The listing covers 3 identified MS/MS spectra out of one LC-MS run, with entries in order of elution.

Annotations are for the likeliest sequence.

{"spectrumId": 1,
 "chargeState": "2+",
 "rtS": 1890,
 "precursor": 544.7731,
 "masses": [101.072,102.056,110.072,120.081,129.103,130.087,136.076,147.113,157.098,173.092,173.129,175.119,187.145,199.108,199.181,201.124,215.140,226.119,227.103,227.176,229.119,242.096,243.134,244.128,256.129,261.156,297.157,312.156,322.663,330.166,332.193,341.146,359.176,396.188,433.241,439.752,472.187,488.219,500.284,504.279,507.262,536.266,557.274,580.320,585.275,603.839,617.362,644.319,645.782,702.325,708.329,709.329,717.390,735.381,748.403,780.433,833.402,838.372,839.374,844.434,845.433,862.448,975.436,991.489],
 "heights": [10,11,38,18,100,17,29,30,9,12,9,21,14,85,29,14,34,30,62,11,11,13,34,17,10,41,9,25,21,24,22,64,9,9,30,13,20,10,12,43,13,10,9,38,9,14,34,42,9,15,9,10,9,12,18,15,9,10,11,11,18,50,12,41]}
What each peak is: y1+ +K = 147.113, y2+ +N = 261.156, y3+ +A = 332.193, y4+ +T = 433.241, y5+ +A = 504.279, y6+ +L = 617.362, y7+ +M = 748.403, y8+ +N = 862.448, y9+ +E = 991.489, b2+ +PE = 227.103, b3+ +N = 341.146, b4+ +M = 472.187, b5+ +L = 585.275, y1-H2O+ = 129.103, y1-NH3+ = 130.087, y2-NH3+ = 244.128, y8-H2O+ = 844.434, a2+ = 199.108, a5+ = 557.274, p-NH3++ = 536.266, AT internal = 173.092, NML internal = 359.176, ENML internal = 488.219, E immonium = 102.056
Putative peptide: PENMLATANK (99%)
Modifications: none | Calculated monoisotopic mass: 1087.5332 Da | Matched intensity: 52% | Cleavages seen: 9 of 9 | Neutral mass: 1087.532 Da

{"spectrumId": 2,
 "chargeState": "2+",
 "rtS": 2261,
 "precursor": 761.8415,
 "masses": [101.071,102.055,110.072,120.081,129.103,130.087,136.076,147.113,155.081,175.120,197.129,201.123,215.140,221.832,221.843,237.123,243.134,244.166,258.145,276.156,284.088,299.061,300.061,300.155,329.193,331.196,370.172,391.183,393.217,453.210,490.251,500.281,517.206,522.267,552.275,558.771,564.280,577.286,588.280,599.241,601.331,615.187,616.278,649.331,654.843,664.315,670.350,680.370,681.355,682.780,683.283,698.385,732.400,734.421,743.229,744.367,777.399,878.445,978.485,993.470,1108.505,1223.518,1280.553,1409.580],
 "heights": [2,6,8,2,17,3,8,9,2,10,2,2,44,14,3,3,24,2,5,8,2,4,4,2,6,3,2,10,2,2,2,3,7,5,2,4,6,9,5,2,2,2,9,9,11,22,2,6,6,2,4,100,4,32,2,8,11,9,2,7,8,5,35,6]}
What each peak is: y1+ +K = 147.113, y2+ +E = 276.156, y3+ +D = 391.183, y4+ +V = 490.251, y5+ +S = 577.286, y6+ +S = 664.315, y7+ +L = 777.399, y8+ +T = 878.445, y9+ +D = 993.470, y10+ +D = 1108.505, y11+ +D = 1223.518, y12+ +G = 1280.553, y13+ +E = 1409.580, b2+ +LE = 243.134, b3+ +G = 300.155, y1-H2O+ = 129.103, y1-NH3+ = 130.087, y2-H2O+ = 258.145, a2+ = 215.140, E immonium = 102.055
Putative peptide: LEGDDDTLSSVDEK (99%)
Modifications: none | Calculated monoisotopic mass: 1521.6682 Da | Matched intensity: 43% | Cleavages seen: 13 of 13 | Neutral mass: 1521.668 Da

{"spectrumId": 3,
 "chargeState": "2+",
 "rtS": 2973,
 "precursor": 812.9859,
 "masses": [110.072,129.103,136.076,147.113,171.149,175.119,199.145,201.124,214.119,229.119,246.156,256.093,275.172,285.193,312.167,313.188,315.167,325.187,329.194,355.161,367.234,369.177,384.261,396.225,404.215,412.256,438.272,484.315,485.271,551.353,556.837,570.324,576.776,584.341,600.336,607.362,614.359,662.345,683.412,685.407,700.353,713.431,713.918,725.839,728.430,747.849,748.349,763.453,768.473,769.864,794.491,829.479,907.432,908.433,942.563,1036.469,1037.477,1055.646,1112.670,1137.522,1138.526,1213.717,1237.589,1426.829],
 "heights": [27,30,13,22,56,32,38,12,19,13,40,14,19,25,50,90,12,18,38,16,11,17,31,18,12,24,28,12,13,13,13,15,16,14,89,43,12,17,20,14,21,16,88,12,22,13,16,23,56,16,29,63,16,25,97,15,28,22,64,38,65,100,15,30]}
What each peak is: y1+ +K = 147.113, y3+ +GA = 275.172, y4+ +E = 404.215, y6+ +PV = 600.336, y7+ +K = 728.430, y8+ +T = 829.479, y9+ +I = 942.563, y10+ +I = 1055.646, y11+ +G = 1112.670, y11++ = 556.837, y12+ +T = 1213.717, y12++ = 607.362, y14++ +GV = 685.407, y15+ +G = 1426.829, y15++ = 713.918, y16++ +V = 763.453, b2+ +VV = 199.145, b4+ +GG = 313.188, b5+ +V = 412.256, b7+ +TG = 570.324, b8+ +I = 683.412, y1-H2O+ = 129.103, y2-NH3+ = 201.124, y5-H2O+ = 485.271, a2+ = 171.149, a4+ = 285.193, a5+ = 384.261, VGG internal = 214.119, VE internal = 229.119, GGVT internal = 315.167
Putative peptide: VVGGVTGIITKPVEGAK (99%)
Modifications: none | Calculated monoisotopic mass: 1623.9560 Da | Matched intensity: 59% | Cleavages seen: 14 of 16 | Neutral mass: 1623.957 Da

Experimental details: Origin (species): Homo sapiens. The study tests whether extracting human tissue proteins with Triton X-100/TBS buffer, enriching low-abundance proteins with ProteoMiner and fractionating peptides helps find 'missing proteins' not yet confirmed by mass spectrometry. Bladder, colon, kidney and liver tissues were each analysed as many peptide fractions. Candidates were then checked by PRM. The sample: material: bladder tissue; method: LC-MS/MS, Q Exactive HF. Fragmentation mode: HCD.